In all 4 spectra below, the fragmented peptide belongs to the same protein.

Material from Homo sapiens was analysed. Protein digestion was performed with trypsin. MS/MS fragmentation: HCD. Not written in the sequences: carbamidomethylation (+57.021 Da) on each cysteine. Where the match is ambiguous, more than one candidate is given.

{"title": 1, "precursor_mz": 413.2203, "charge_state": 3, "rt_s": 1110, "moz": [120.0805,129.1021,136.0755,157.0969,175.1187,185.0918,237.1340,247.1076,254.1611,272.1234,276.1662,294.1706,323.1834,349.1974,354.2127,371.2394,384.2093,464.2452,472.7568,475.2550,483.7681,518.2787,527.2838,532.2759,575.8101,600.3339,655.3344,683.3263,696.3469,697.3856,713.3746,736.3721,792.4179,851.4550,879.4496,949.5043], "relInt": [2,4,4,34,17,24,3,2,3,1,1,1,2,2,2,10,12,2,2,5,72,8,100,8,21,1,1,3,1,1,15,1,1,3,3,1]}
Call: SPSPRPNMPVR
P(correct): 99%
Assigned peaks: 157.0969 a2+; 175.1187 y1+; 185.0918 b2+; 254.1611 internal-PR; 272.1234 b3+; 354.2127 y3-NH3+; 371.2394 y3+; 384.2093 y10+++; 475.2550 y8-NH3++; 483.7681 y8++; 518.2787 y9-H2O++; 527.2838 y9++; 532.2759 b10++; 575.8101 y10++; 696.3469 y6-NH3+; 713.3746 y6+; 736.3721 b7+; 949.5043 y8-NH3+

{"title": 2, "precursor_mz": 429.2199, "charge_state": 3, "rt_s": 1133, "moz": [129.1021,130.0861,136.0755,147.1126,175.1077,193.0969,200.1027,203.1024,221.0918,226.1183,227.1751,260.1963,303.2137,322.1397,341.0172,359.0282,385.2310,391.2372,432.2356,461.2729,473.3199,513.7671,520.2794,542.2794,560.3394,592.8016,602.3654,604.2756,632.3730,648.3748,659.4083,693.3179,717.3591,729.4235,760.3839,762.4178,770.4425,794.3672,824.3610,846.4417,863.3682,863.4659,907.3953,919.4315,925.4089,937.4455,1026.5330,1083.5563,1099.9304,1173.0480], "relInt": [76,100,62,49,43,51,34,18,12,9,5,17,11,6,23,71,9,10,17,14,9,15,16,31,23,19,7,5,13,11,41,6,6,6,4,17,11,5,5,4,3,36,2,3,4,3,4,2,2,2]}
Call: TTGYTNKEMLK
P(correct): 99%
Assigned peaks: 129.1021 y1-H2O+; 130.0861 y1-NH3+; 136.0755 immonium Y; 147.1126 y1+; 175.1077 a2+; 193.0969 internal-GY-CO; 203.1024 b2+; 221.0918 internal-GY; 260.1963 y2+; 322.1397 internal-TGY; 391.2372 y3+; 432.2356 y7++; 513.7671 y8++; 520.2794 y4+; 542.2794 y9++; 592.8016 y10++; 648.3748 y5+; 762.4178 y6+; 846.4417 y7-NH3+; 863.4659 y7+; 1026.5330 y8+; 1083.5563 y9+

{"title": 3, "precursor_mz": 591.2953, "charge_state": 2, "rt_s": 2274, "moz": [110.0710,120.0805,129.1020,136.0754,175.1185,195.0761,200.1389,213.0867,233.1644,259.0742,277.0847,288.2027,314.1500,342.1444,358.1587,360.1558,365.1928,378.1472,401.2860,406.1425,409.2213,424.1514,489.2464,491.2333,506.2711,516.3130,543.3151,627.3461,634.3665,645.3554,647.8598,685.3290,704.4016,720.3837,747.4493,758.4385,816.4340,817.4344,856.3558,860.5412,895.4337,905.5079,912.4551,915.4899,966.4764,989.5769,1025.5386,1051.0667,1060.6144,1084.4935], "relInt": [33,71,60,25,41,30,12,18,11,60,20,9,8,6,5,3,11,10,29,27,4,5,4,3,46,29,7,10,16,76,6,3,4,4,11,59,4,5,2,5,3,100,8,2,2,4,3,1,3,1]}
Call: EM[Oxidation]FLEDILR
P(correct): 99%
Assigned peaks: 120.0805 immonium F; 175.1185 y1+; 213.0867 b2-CH4SO+; 259.0742 b2-H2O+; 277.0847 b2+; 288.2027 y2+; 358.1587 internal-LED; 360.1558 b3-CH4SO+; 401.2860 y3+; 406.1425 b3-H2O+; 424.1514 b3+; 516.3130 y4+; 627.3461 y5-H2O+; 645.3554 y5+; 758.4385 y6+; 905.5079 y7+

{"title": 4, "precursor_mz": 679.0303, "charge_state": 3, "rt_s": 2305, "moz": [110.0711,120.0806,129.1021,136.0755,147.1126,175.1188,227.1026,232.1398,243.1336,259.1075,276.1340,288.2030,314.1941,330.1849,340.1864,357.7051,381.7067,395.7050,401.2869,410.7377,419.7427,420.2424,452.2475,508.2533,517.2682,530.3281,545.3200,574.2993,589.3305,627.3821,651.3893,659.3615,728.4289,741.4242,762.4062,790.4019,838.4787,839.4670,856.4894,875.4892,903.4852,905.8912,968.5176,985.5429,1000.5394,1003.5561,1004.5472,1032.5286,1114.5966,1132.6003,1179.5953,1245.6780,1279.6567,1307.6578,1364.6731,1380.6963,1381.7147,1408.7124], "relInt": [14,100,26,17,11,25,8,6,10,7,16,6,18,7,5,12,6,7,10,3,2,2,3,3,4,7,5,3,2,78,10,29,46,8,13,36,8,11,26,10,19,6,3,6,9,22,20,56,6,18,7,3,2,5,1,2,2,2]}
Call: LRFQNMLEFQTPELLR
P(correct): 99%
Assigned peaks: 120.0806 immonium F; 175.1188 y1+; 227.1026 internal-PE; 243.1336 internal-LE; 276.1340 internal-FQ; 288.2030 y2+; 314.1941 y5++; 330.1849 b5++; 340.1864 internal-PEL; 395.7050 b6++; 401.2869 y3+; 419.7427 y7-H2O++; 420.2424 y7-H2O++ isotope; 452.2475 b7++; 508.2533 b8-NH3++; 530.3281 y4+; 545.3200 b4+; 627.3821 y5+; 659.3615 b5+; 728.4289 y6+; 762.4062 a6+; 790.4019 b6+; 838.4787 y7-H2O+; 839.4670 y7-NH3+; 856.4894 y7+; 875.4892 a7+; 903.4852 b7+; 985.5429 y8-H2O+; 1003.5561 y8+; 1032.5286 b8+; 1114.5966 y9-H2O+; 1132.6003 y9+; 1179.5953 b9+; 1245.6780 y10+; 1279.6567 a10+; 1307.6578 b10+; 1408.7124 b11+

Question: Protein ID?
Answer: 3'-5' RNA helicase YTHDC2 (YTHDC2, Q9H6S0).

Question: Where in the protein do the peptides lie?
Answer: EMFLEDILR (377-385), TTGYTNKEMLK (386-396), LRFQNMLEFQTPELLR (755-770), SPSPRPNMPVR (1279-1289).

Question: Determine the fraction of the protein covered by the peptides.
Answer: That is 47 of 1430 residues, so 3%.